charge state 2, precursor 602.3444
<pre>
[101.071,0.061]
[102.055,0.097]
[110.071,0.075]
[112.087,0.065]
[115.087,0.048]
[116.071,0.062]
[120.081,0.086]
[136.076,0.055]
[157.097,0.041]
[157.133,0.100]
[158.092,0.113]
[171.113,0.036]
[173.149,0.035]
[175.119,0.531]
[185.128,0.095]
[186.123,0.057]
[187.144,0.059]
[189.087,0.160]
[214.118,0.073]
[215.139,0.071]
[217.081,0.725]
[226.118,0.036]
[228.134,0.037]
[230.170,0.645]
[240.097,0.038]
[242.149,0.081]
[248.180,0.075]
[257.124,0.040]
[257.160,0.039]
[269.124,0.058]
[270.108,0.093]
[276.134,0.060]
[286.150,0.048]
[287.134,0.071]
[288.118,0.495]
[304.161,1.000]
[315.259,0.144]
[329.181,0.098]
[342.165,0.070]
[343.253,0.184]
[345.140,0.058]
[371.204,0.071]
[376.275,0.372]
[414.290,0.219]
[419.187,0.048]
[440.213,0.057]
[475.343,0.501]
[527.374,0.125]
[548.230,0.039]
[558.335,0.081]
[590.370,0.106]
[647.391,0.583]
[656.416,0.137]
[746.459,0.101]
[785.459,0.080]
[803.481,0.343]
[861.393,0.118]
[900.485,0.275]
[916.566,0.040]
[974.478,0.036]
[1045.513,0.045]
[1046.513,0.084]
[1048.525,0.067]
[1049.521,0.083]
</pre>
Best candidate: SEALGVGDVK(+229.16)
ID confidence: 99%
Close rivals: -
PTMs: a TMT 6/10/11-plex tag on K10; Precursor error: +2.7 ppm; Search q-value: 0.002; Protein: Testin (Tes, P47226); Position in protein: 189-198; Stretches of unproven order: S1-E2
Matched peaks: 376.275 -> y1 +K(+229.16), 475.343 -> y2 +V, 590.370 -> y3 +D, 647.391 -> y4 +G, 746.459 -> y5 +V, 803.481 -> y6 +G, 916.566 -> y7 +L, 217.081 -> b2 +SE, 288.118 -> b3 +A, 270.108 -> b3-H2O, 440.213 -> b5-H2O, 189.087 -> a2, 214.118 -> internal GVG, 242.149 -> internal ALG, 102.055 -> immonium E, 230.170 -> whole tag

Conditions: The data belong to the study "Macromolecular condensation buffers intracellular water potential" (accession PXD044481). Source species: Mus musculus. Sample details: material: primary lung fibroblasts; tmt channels: control, hypoosmotic, hyperosmotic, low temperature, high temperature (duplicates) mixed in one run. The peptides come from proteins digested with trypsin. The instrument in this experiment was Q Exactive; ions were fragmented by HCD.